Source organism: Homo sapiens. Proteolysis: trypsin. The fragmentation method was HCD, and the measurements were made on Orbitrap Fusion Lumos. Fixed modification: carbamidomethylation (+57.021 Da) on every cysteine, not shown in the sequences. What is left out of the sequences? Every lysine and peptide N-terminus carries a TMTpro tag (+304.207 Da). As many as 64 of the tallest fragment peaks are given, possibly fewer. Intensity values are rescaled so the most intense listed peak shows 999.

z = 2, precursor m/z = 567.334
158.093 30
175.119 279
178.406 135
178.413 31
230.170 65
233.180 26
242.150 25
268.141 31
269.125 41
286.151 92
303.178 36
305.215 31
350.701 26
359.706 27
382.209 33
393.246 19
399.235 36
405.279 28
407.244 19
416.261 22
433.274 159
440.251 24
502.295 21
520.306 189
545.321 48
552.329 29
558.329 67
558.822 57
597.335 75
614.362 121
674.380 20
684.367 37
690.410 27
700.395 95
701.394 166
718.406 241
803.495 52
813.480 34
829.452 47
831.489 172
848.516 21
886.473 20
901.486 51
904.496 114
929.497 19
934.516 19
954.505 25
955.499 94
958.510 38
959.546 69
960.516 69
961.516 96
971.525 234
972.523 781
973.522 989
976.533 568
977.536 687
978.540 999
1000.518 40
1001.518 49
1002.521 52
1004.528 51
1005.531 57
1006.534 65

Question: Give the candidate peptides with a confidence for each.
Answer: QSPTLQR
Confidence in the match: 99%
Alternative assignments: none found

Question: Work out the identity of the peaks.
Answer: y1-17 (158.093), y1 (175.119), y2-17 (286.151), y2 (303.178), cleaved tag (305.215), y3-17 (399.235), a1 (405.279), y3 (416.261), b1 (433.274), int PTLQ (440.251), b2-18 (502.295), b2 (520.306), precursor-18^2 (558.329), precursor-17^2 (558.822), y5-17 (597.335), y5 (614.362), y6-17 (684.367), a4 (690.410), b4-18 (700.395), y6 (701.394), b4 (718.406), a5 (803.495), b5-18 (813.480), b5 (831.489), b6 (959.546)

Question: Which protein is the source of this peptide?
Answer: Ubiquitin carboxyl-terminal hydrolase 14 (USP14, P54578), residues 301 to 307.